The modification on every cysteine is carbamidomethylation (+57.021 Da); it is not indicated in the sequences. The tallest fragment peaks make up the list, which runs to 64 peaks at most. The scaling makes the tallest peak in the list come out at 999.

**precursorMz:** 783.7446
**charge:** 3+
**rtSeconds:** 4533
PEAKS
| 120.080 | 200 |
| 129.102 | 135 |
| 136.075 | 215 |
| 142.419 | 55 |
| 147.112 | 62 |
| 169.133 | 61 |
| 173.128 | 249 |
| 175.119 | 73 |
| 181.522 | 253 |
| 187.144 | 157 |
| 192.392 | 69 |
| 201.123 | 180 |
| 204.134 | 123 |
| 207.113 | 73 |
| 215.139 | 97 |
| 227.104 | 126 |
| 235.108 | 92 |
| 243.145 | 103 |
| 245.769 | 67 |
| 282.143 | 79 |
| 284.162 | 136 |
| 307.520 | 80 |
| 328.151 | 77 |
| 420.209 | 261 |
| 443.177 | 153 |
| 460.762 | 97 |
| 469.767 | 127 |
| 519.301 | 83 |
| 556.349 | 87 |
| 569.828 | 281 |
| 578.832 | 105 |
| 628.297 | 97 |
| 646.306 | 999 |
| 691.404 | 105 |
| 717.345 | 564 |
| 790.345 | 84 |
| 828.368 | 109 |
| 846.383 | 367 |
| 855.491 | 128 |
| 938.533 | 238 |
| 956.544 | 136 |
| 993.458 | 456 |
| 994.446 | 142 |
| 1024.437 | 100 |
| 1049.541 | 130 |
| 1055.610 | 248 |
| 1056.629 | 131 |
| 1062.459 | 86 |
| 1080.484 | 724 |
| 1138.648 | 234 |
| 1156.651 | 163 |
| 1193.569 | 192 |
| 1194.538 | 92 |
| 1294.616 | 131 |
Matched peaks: y6 = 646.306; y10 = 1080.484; y7 = 717.345; y9 = 993.458; y8 = 846.383; b11-H2O^2 = 569.828; y4 = 420.209; a2 = 173.128; b10 = 1055.610; b9-H2O = 938.533; b11-H2O = 1138.648; immonium F = 120.080; y11 = 1193.569; b2 = 201.123; b11 = 1156.651; internal TL-CO = 187.144; internal PETD = 443.177; b9 = 956.544; y1-H2O = 129.102; y12 = 1294.616; b8 = 855.491; b9-H2O^2 = 469.767; internal PE = 227.104; y2 = 204.134; y8-H2O = 828.368; b11^2 = 578.832; internal NK = 243.145; internal TL = 215.139; y6-H2O = 628.297; internal SF = 235.108; b5 = 556.349; b10-H2O^2 = 519.301; internal PET = 328.151; internal SF-CO = 207.113; y1 = 147.112
Match: LSLNKPTTTVTLSFEAPETDGK (0.99)
Elemental formula: C103H169N25O37
Cleavages seen: 14 of 21
Protein: Activating signal cointegrator 1 complex subunit 3 family 1 ASCC3L1, putative (TGME49_223390, S8G5E6)
Position in protein: 2159-2180
Organism: Toxoplasma gondii
Measured neutral mass: 2348.212 Da
Stretches of unproven order: L1-S2, L3-K5, P6-T8, P17-E18, T19-D20

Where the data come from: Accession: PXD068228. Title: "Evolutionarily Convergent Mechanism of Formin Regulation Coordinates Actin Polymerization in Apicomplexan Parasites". In terms of species, the sample is from Toxoplasma gondii ME49. Recorded for this sample: strain: ME49; extract: in-gel tryptic digest. Digestion of the proteins employed trypsin. Instrument of acquisition: Orbitrap Eclipse.